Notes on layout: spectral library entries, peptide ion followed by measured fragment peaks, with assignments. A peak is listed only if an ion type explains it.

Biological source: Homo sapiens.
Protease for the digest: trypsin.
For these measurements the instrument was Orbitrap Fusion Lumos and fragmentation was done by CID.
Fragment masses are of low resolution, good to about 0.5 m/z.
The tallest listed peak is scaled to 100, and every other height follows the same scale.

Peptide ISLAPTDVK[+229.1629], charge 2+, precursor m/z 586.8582
201.14	2	b2
296.17	14	b3-H2O
357.26	10	a4
367.24	4	b4-H2O
376.29	28	y1
377.33	4	y1 13C
385.27	29	b4
386.37	3	b4 13C
394.80	35	y5++
430.30	12	y6++
475.31	10	y2
577.96	8	parent-H2O++
698.40	3	b7
779.44	2	b8-H2O
788.47	100	y5
789.49	19	y5 13C
797.41	4	b8
859.55	8	y6
P(correct): 0.99

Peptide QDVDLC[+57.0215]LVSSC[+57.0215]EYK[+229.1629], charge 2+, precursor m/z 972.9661
376.25	14	y1
441.21	9	b4-NH3
458.07	4	b4
539.26	11	y2
554.21	9	b5-NH3
571.24	6	b5
668.46	6	y3
714.32	10	b6-NH3
731.29	5	b6
816.42	5	a7
827.36	15	b7-NH3
828.41	29	y4
829.40	13	y4 13C
844.42	9	b7
845.47	5	b7 13C
898.55	4	y5-NH3
915.47	25	y5
926.51	13	b8-NH3
943.47	16	b8
984.48	4	y6-H2O
1002.54	100	y6
1030.59	6	b9
1101.64	26	y7
1214.67	11	y8
1374.77	13	y9
P(correct): 0.99

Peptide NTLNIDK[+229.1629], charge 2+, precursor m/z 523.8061
188.12	4	a2
216.07	12	b2
301.21	4	a3
311.21	6	b3-H2O
329.20	11	b3
359.24	4	y1-NH3
376.31	23	y1
377.27	4	y1 13C
416.29	21	y5++
426.28	7	b4-NH3
443.27	23	b4
444.27	5	b4 13C
466.83	5	y6++
491.34	100	y2
492.30	20	y2 13C
515.12	89	parent-H2O++
538.33	8	b5-H2O
539.32	19	b5-NH3
540.34	5	b5-NH3 13C
556.34	40	b5
557.32	9	b5 13C
604.38	36	y3
605.37	7	y3 13C
671.39	8	b6
718.47	54	y4
719.40	11	y4 13C
831.54	17	y5
832.49	4	y5 13C
P(correct): 0.99

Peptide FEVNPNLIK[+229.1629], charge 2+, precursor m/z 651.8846
249.11	11	a2
277.10	26	b2
376.22	67	b3 or y1
407.35	30	y5++
464.32	20	y6++
473.13	5	b4-NH3
489.36	56	y2
513.83	21	y7++
602.41	14	y3
643.10	30	parent-H2O++
684.29	17	b6-NH3
716.47	7	y4
796.40	6	b7-H2O
797.36	16	b7-NH3
798.45	5	b7-NH3 13C
813.55	100	y5
910.52	10	y6-NH3 or b8-NH3
927.54	51	y6
928.57	10	y6 13C
1026.62	8	y7
P(correct): 0.99